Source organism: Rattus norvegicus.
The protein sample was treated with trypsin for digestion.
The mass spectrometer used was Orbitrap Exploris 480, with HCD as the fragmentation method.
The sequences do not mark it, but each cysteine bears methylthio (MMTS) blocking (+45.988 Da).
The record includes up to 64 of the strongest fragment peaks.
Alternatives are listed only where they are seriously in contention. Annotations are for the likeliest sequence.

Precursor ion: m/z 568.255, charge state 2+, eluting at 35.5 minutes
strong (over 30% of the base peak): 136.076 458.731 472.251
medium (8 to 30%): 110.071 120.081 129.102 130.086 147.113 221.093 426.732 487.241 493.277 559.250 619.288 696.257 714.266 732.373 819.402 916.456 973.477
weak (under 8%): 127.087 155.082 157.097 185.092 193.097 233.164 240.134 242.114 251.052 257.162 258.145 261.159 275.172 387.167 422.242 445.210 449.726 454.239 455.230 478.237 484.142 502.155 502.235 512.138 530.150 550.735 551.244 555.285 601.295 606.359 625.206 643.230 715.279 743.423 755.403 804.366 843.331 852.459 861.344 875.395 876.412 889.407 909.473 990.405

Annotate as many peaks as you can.
m/z 147.113: y1
m/z 275.172: y2
m/z 422.242: y3
m/z 493.277: y4
m/z 606.359: y5
m/z 743.423: y6
m/z 530.150: b4
m/z 643.230: b5
m/z 714.266: b6
m/z 861.344: b7
m/z 129.102: y1-H2O
m/z 130.086: y1-NH3
m/z 257.162: y2-H2O
m/z 258.145: y2-NH3
m/z 512.138: b4-H2O
m/z 696.257: b6-H2O
m/z 843.331: b7-H2O
m/z 251.052: a2
m/z 502.155: a4
m/z 559.250: parent-H2O++
m/z 110.071: imm H
m/z 120.081: imm F

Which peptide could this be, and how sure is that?
ECNHLAFQK, probability 0.99
Further peaks fit a co-eluting peptide: YGPSLM[Oxidation]PGGNK/2 at m/z 568.78, with b2 221.093, y2 261.159, y5 472.251, y6 619.288, y7 732.373, y8 819.402, y9 916.456, y10 973.477